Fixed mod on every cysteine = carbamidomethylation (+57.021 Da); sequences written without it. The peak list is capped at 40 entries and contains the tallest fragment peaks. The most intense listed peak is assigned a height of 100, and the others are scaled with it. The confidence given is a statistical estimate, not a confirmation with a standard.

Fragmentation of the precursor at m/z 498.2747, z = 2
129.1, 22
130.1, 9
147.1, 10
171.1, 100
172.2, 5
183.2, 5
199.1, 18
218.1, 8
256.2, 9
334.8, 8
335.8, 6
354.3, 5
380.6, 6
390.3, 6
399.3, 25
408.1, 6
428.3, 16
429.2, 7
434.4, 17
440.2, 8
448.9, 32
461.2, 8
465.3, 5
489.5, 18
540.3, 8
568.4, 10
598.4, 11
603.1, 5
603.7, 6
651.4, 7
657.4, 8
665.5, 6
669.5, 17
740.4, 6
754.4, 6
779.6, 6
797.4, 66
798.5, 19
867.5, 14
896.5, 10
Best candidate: VVGAAHAGWK
How sure: 0.99
Mods: none
Chemical formula: C46H70N14O11
Monoisotopic mass: 994.5348 Da
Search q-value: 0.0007
Neutral mass: 994.535 Da
Residues the ladder does not order: G8-W9
Identified fragments: 147.1 is y(1) | 390.3 is y(3) | 461.2 is y(4) | 598.4 is y(5) | 669.5 is y(6) | 740.4 is y(7) | 797.4 is y(8) | 399.3 is y(8)++ | 896.5 is y(9) | 448.9 is y(9)++ | 199.1 is b(2) | 256.2 is b(3) | 129.1 is y(1)-H2O | 651.4 is y(6)-H2O | 171.1 is a(2) | 489.5 is precursor-H2O++ | 798.5 is y(8) isotope

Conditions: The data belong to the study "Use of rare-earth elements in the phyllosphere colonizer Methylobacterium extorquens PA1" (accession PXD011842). Taxonomy: Methylorubrum extorquens PA1. Experimental condition: strain: PA1; material: bacterial cells. Enzyme used for proteolysis: trypsin. Acquisition: HCD on Orbitrap Fusion. Fragment tolerance: 0.5 m/z.